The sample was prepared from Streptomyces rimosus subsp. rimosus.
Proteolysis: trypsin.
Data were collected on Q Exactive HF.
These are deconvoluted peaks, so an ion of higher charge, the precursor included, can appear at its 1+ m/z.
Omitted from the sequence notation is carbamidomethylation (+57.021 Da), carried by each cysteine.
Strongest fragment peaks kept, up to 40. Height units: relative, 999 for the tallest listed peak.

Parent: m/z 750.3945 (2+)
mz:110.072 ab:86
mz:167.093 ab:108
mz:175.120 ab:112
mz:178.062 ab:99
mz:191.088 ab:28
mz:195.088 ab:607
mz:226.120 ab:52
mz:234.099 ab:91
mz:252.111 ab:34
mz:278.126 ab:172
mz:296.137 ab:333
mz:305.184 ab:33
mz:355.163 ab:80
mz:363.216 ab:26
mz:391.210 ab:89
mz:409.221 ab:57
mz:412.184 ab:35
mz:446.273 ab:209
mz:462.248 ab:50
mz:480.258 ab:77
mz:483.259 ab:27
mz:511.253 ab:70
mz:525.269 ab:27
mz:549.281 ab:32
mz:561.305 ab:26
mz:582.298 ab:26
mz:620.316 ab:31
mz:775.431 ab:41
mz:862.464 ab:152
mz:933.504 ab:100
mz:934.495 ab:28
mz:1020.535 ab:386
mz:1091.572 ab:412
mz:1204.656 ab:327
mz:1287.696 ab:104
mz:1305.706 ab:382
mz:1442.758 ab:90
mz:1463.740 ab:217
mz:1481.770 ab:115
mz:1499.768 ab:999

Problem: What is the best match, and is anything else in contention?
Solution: GHTLASASTLDASIR
Posterior probability: 99%
Other contenders: none close

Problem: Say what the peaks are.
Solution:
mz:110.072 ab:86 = Imm-H
mz:167.093 ab:108 = a2
mz:175.120 ab:112 = y1
mz:178.062 ab:99 = ?
mz:191.088 ab:28 = ?
mz:195.088 ab:607 = b2
mz:226.120 ab:52 = ?
mz:234.099 ab:91 = ?
mz:252.111 ab:34 = ?
mz:278.126 ab:172 = b3-H2O
mz:296.137 ab:333 = b3
mz:305.184 ab:33 = ?
mz:355.163 ab:80 = ?
mz:363.216 ab:26 = ?
mz:391.210 ab:89 = b4-H2O
mz:409.221 ab:57 = b4
mz:412.184 ab:35 = ?
mz:446.273 ab:209 = y4
mz:462.248 ab:50 = b5-H2O
mz:480.258 ab:77 = b5
mz:483.259 ab:27 = ?
mz:511.253 ab:70 = ?
mz:525.269 ab:27 = ?
mz:549.281 ab:32 = b6-H2O
mz:561.305 ab:26 = y5
mz:582.298 ab:26 = ?
mz:620.316 ab:31 = b7-H2O
mz:775.431 ab:41 = y7
mz:862.464 ab:152 = y8
mz:933.504 ab:100 = y9
mz:934.495 ab:28 = ?
mz:1020.535 ab:386 = y10
mz:1091.572 ab:412 = y11
mz:1204.656 ab:327 = y12
mz:1287.696 ab:104 = y13-H2O
mz:1305.706 ab:382 = y13
mz:1442.758 ab:90 = y14
mz:1463.740 ab:217 = ?
mz:1481.770 ab:115 = ?
mz:1499.768 ab:999 = ?

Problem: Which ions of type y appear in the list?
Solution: y1, y4, y5, y7, y8, y9, y10, y11, y12, y13 and y14.